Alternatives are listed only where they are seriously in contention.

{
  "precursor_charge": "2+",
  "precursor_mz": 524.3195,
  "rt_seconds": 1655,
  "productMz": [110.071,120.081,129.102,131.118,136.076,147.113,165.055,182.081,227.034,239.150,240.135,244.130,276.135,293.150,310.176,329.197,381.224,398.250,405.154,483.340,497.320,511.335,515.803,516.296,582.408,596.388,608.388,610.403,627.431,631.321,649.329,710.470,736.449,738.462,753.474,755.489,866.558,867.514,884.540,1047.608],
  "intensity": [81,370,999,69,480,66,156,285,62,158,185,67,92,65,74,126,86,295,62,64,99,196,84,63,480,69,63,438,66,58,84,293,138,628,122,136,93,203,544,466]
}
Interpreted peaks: 182.081: y1 | 310.176: y2 | 398.250: b3 | 511.335: b4 | 610.403: b5 | 738.462: b6 | 866.558: b7 | 293.150: y2-NH3 | 381.224: b3-NH3 | 483.340: a4 | 582.408: a5 | 710.470: a6 | 515.803: prec-NH3 2+ | 497.320: internal QRIV | 136.076: imm. Y
Proposed peptides: {"LQRIVQKY": 0.99}
Mods: none; Molecular formula: C48H82N14O12; Monoisotopic mass: 1046.6237 Da; Error: +0.7 ppm; Matched intensity: 45%; Bonds covered: 5 of 7; Protein match: Unconventional myosin-Ib (MYO1B, O43795); Position in protein: 874-881; Species: Homo sapiens; Order not fixed by the main ion series: L1-R3

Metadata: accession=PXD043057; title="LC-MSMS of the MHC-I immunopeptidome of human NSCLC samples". The sample under study is from Homo sapiens. Recorded for this sample: material: lung tumor tissue; clinical group: non-small cell lung carcinoma; extract: MHC class I immunoprecipitation (W6/32), eluted peptides. The peptides went into the measurement without being digested by a protease. Data acquired on orbitrap.